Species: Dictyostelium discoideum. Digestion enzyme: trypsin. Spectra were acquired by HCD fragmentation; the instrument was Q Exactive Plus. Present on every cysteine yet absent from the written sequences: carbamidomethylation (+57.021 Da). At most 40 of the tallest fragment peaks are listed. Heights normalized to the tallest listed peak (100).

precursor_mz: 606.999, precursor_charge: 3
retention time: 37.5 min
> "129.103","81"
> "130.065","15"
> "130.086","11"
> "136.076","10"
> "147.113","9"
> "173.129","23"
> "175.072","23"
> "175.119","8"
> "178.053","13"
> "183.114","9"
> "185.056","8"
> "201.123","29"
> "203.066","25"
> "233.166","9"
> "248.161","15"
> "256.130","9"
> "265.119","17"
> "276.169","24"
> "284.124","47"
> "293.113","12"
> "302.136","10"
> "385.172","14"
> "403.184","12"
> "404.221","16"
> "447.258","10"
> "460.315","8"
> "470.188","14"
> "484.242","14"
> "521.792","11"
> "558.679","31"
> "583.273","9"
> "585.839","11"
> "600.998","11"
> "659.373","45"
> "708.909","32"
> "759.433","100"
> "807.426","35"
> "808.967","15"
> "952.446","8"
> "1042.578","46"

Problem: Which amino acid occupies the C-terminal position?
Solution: Lysine (K).

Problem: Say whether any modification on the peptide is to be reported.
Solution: None to report.

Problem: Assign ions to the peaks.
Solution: 147.113 y1 | 248.161 y2 | 460.315 y4 | 1042.578 y9 | 521.792 y9++ | 585.839 y10++ | 659.373 y11++ | 708.909 y12++ | 759.433 y13++ | 808.967 y14++ | 203.066 b2 | 302.136 b3 | 403.184 b4 | 129.103 y1-H2O | 130.086 y1-NH3 | 185.056 b2-H2O | 284.124 b3-H2O | 385.172 b4-H2O | 484.242 b5-H2O | 175.072 a2 | 600.998 precursor-H2O+++ | 173.129 internal-VT-CO | 183.114 internal-VT-H2O | 201.123 internal-VT | 276.169 internal-FK | 447.258 internal-VTVF | 470.188 internal-PEEN | 583.273 internal-PEENI

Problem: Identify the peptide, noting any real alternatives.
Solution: DSVTVFKPEENIVLTK
Certainty: 0.99

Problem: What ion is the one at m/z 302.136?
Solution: That's b3 at m/z 302.136, in other words the first 3 residues (DSV), charge 1+.